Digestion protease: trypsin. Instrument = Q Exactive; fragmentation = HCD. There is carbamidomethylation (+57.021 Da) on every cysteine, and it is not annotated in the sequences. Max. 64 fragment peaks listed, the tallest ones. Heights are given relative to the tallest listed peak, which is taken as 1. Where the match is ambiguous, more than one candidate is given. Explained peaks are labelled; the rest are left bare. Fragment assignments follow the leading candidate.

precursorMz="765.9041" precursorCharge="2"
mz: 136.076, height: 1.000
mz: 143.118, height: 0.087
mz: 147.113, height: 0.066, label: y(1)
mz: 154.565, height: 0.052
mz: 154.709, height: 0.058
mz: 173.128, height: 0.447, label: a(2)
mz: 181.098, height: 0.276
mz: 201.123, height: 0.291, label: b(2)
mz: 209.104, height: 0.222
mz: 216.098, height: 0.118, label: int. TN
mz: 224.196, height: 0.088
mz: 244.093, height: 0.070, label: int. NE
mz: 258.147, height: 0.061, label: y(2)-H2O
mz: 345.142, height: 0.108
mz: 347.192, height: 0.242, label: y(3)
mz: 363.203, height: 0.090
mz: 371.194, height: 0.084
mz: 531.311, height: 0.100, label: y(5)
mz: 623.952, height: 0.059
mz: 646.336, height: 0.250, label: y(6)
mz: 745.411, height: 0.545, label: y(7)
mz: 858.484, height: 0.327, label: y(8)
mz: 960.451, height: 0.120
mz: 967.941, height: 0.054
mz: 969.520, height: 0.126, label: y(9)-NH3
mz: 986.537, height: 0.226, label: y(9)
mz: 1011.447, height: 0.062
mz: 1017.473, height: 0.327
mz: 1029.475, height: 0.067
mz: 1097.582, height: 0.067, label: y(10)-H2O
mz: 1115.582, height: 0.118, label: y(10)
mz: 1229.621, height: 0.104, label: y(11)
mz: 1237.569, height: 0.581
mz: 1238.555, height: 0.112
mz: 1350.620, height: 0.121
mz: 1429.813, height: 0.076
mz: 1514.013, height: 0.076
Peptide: SLTNEQIVDAIAEK - 0.99
Elemental formula: C65H111N17O25; Precursor mass error: -0.0 ppm; Share of listed intensity explained: 46%; Measured neutral mass: 1529.794 Da